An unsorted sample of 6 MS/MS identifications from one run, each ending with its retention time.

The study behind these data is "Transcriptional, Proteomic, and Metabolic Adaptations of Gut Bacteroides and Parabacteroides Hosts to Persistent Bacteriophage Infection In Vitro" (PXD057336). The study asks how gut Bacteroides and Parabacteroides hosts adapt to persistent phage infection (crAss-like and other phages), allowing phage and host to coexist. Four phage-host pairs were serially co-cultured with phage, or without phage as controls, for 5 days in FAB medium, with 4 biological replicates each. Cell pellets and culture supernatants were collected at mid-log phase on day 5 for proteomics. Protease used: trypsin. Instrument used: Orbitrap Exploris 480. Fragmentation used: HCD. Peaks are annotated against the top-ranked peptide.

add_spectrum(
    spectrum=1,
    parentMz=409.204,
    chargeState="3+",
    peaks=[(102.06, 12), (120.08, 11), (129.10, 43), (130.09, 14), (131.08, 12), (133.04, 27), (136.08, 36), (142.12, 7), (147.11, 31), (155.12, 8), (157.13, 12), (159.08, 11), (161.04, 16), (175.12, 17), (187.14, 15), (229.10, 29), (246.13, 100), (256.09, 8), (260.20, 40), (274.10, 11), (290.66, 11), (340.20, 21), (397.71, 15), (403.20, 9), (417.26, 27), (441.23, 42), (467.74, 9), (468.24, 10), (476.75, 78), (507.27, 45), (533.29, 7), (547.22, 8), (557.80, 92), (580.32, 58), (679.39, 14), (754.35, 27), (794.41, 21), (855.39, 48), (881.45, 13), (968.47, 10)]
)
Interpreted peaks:
ion	m/z
internal AS-CO	131.08
a1	133.04
immonium Y	136.08
internal AS	159.08
y1	175.12
a2	246.13
internal ASD-H2O	256.09
internal ASD	274.10
y4^2	290.66
y5^2	340.20
y6^2	397.71
p-H2O^3	403.20
y3	417.26
y7^2	441.23
y8-H2O^2	467.74
y8-H2O^2 iso1	468.24
y8^2	476.75
y9^2	533.29
b5	547.22
y4	580.32
y5	679.39
y6	794.41
y7	881.45
Proposed peptides:
1. C[Carbamidomethyl]IASDVYNKR (confident)
Eluted at 38.9 min

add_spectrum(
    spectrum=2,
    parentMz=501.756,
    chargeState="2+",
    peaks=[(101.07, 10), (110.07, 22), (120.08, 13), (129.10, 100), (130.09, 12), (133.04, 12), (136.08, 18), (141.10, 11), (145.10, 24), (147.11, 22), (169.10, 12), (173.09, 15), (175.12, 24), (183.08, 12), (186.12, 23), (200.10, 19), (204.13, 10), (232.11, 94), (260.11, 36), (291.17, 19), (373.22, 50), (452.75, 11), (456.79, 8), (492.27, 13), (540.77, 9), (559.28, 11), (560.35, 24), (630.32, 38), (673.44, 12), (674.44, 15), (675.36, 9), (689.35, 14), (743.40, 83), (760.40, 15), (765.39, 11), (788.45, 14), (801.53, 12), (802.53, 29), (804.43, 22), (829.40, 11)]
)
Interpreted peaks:
ion	m/z
a1	133.04
y1	175.12
a2	232.11
b2	260.11
y3	373.22
y5	559.28
y6	630.32
y7	743.40
Proposed peptides:
1. C[Carbamidomethyl]VLAADPTR (confident)
Eluted at 45.7 min

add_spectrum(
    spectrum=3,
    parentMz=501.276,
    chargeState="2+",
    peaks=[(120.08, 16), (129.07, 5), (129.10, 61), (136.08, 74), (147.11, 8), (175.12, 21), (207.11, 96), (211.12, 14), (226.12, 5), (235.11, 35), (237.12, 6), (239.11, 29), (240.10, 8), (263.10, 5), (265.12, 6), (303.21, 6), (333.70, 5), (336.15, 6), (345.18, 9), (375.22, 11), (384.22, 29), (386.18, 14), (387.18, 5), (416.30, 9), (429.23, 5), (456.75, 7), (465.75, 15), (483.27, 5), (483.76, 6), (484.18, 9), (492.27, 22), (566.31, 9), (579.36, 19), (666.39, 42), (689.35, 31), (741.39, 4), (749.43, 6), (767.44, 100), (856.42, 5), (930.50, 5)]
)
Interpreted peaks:
ion	m/z
immonium Y	136.08
y1	175.12
a2	207.11
b2	235.11
internal YT-CO	237.12
internal YT	265.12
y2	303.21
y5^2	333.70
b3	336.15
y6-H2O^2	375.22
y6^2	384.22
y3	416.30
y7-H2O^2	456.75
y7^2	465.75
p-H2O^2	492.27
y4	579.36
y5	666.39
y6-H2O	749.43
y6	767.44
y7	930.50
Proposed peptides:
1. AYTSYLKR (confident)
Eluted at 40.0 min

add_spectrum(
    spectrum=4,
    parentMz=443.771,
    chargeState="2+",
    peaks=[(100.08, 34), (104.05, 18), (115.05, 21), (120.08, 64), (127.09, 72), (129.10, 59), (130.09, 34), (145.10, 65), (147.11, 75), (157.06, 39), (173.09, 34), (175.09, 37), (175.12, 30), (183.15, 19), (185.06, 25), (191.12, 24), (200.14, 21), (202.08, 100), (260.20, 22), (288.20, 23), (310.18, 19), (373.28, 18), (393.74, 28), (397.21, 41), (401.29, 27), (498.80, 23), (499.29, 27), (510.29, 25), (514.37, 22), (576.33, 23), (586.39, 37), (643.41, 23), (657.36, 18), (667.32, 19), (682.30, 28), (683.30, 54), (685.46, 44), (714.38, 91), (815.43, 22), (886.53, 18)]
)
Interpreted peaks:
ion	m/z
y1-H2O	129.10
y1-NH3	130.09
y1	147.11
b2-NH3	185.06
b2	202.08
y2	260.20
y3	373.28
y5	586.39
y6	685.46
p	886.53
Proposed peptides:
1. SNVNVLIK (confident)
Probable co-eluting peptide: ATGFISYK/2 at m/z 443.74, with b2 173.09, y2 310.18, y3 397.21, y4 510.29, y5 657.36, y6 714.38, y7 815.43
Eluted at 50.3 min

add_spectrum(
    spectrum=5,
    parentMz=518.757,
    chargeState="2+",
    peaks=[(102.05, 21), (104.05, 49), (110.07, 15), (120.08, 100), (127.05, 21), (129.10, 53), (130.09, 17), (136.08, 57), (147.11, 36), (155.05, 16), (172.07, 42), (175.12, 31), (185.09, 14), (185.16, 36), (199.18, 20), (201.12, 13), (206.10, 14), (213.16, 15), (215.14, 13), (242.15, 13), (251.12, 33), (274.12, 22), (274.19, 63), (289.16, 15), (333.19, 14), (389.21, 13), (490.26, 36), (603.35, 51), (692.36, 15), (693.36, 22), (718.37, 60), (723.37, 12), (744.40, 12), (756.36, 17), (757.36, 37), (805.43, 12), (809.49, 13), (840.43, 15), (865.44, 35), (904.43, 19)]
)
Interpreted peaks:
ion	m/z
immonium F	120.08
b2-NH3	155.05
b2	172.07
y1	175.12
internal LT	215.14
y2	274.19
y3	389.21
y4	490.26
y5	603.35
y6	718.37
y7	865.44
Proposed peptides:
1. GNFDLTDVR (confident)
Eluted at 61.0 min

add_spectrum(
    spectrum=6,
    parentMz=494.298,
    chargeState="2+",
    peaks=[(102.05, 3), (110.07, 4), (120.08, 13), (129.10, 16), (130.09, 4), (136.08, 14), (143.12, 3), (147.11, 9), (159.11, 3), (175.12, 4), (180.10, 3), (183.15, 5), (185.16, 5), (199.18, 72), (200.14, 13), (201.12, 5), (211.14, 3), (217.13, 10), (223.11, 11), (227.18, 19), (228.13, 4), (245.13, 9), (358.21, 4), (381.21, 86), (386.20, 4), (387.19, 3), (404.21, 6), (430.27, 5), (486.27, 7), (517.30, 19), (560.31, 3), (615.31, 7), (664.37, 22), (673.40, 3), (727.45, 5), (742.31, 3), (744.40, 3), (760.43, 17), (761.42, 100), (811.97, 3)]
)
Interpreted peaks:
ion	m/z
immonium E	102.05
immonium F	120.08
y1-H2O	129.10
y1-NH3	130.09
y1	147.11
internal IP-CO	183.15
a2	199.18
internal IP	211.14
internal PF-CO	217.13
b2	227.18
internal PF	245.13
internal IPF	358.21
y6^2	381.21
y3-H2O	386.20
y3-NH3	387.19
y3	404.21
internal PFLQ	486.27
y4	517.30
internal PFLQE	615.31
y5	664.37
y6	761.42
Proposed peptides:
1. IIPFLQEK (probable)
2. IIPFIQEK (unlikely)
These differ only by I and L, which have the same mass.
Eluted at 75.5 min